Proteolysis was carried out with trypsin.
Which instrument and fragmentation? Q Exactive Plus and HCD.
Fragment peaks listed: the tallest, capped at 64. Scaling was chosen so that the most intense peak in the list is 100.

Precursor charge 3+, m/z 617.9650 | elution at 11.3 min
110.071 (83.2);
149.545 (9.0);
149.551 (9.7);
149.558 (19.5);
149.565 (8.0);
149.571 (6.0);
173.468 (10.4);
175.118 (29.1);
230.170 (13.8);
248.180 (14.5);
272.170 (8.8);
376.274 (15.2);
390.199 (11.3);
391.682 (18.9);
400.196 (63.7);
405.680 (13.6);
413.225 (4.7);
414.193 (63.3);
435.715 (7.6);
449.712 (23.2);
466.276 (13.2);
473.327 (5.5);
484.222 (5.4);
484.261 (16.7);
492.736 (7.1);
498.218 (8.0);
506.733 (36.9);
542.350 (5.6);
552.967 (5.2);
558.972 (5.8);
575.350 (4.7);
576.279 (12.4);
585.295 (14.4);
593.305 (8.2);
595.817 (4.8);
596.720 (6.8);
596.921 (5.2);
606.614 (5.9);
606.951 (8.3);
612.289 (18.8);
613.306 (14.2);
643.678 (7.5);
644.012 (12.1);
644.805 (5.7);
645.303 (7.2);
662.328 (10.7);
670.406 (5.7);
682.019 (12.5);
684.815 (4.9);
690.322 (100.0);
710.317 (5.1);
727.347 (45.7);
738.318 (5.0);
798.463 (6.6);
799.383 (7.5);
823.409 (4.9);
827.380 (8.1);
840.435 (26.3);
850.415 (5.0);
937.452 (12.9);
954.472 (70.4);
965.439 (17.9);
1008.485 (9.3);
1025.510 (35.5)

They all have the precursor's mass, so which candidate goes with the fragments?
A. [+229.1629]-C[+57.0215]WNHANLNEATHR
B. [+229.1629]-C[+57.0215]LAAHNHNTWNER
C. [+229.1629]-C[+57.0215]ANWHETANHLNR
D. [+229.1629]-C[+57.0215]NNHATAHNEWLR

Which one? A, [+229.1629]-C[+57.0215]WNHANLNEATHR. Compare the matched b and y ions: 16 for A, 2 for B, 5 for C and 2 for D.

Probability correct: 99%
Fragment matches: H immonium 110.07 | y1 175.12 | intact tag 230.17 | b1 390.20 | b4-NH3++ 405.68 | y3 413.23 | b4++ 414.19 | b5++ 449.71 | y4 484.26 | b6-NH3++ 498.22 | b6++ 506.73 | b2 576.28 | p-NH3+++ 612.29 | y5 613.31 | a3 662.33 | b9++ 684.82 | b3 690.32 | y6-NH3 710.32 | y6 727.35 | a4 799.38 | y7-NH3 823.41 | b4 827.38 | y7 840.44 | y8-NH3 937.45 | y8 954.47 | y9-NH3 1008.49 | y9 1025.51